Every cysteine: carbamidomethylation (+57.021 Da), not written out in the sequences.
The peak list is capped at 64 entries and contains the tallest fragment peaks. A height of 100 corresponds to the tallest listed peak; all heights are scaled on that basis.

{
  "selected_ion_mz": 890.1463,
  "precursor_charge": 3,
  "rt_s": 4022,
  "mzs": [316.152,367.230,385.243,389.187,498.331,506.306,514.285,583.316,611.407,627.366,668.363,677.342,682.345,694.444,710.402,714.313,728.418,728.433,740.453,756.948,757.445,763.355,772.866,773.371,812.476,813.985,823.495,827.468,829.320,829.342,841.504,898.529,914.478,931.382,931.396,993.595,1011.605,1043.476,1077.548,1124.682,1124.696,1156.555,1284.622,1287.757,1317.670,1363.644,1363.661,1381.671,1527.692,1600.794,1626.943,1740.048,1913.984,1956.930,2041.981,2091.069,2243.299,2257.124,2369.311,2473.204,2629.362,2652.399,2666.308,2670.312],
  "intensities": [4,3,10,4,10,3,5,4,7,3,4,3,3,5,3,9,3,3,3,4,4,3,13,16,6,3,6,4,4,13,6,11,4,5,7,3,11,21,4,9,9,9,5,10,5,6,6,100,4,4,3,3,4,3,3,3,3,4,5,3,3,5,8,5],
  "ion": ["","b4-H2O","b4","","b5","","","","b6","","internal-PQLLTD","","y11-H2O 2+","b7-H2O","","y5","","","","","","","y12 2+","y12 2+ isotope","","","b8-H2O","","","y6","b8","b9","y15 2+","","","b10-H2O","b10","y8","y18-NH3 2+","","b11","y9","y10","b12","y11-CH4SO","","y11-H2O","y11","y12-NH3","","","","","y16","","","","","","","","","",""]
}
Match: IASLILTEGLIYPQLLTDYQM(ox)EK
Confidence: almost certain, 99%
Mods: oxidation on M21 | Elemental formula: C122H198N26O38S | Matched intensity: 67% | Cleavages seen: 14 of 22 | Species: Chryseobacterium nematophagum | Precursor neutral mass: 2667.417 Da | Residues the ladder does not order: I1-L4, L16-T17, Y19-K23

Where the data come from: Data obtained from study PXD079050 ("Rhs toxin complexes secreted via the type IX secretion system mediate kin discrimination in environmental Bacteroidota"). The sample analysed here came from Chryseobacterium nematophagum. Experimental condition: material: culture supernatant (secreted proteins); time: overnight culture; extract: TCA precipitation. The digest was prepared with trypsin. Mass spectrometer: timsTOF HT.